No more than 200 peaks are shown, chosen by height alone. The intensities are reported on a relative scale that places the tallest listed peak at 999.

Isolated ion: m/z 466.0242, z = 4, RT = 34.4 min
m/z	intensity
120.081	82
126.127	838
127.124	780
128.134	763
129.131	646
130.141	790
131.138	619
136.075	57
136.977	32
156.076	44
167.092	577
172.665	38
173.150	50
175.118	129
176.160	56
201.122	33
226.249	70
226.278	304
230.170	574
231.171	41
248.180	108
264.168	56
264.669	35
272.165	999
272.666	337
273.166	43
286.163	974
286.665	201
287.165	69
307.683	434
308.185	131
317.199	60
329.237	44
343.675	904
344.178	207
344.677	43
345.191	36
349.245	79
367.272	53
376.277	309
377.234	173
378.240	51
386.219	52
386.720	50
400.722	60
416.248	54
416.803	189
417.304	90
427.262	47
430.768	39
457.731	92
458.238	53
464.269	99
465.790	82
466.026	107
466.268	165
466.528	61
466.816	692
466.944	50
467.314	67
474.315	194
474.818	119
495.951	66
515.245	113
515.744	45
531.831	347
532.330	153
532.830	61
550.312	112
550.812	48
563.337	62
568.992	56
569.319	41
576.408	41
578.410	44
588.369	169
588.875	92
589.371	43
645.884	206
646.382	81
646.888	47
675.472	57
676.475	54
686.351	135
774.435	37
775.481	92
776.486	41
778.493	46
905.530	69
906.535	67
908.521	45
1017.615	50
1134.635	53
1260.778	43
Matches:
1) [TMT6plex]-FH[Carbamidomethyl]DIDDVK[TMT6plex]K[TMT6plex] - 0.90
Formula: C76[13C]12H140N17[15N]3O23 | Calculated mass: 1860.0714 Da | Explained intensity: 62% | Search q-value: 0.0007 | Protein match: Inorganic pyrophosphatase 2, mitochondrial (PPA2, Q9H2U2) | Residues: 217-225
Assignments: 120.08 Imm-F; 126.13 reporter; 127.12 reporter; 128.13 reporter; 129.13 reporter; 130.14 reporter; 131.14 reporter; 230.17 whole tag; 231.17 whole tag M+1; 286.16 b2++; 286.67 b2++ M+1; 287.17 b2++ M+2; 343.68 b3++; 344.18 b3++ M+1; 344.68 b3++ M+2; 349.25 a1; 367.27 y2++; 376.28 y1; 377.23 b1; 378.24 b1 M+1; 416.80 y3++; 417.30 y3++ M+1; 457.73 b5++; 466.03 precursor++++; 474.32 y4++; 474.82 y4++ M+1; 495.95 b8+++; 515.25 b6++; 515.74 b6++ M+1; 531.83 y5++; 532.33 y5++ M+1; 532.83 y5++ M+2; 588.37 y6++; 588.88 y6++ M+1; 645.88 y7++; 646.38 y7++ M+1; 646.89 y7++ M+2; 686.35 b3

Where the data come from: Derived from Homo sapiens. Sample conditions: strain: SaOS-2; material: osteosarcoma cells; tmt mix: MST4 overexpression and empty vector control, three replicates each. Proteins were proteolysed with trypsin. How were the spectra acquired? On Orbitrap Fusion, using HCD.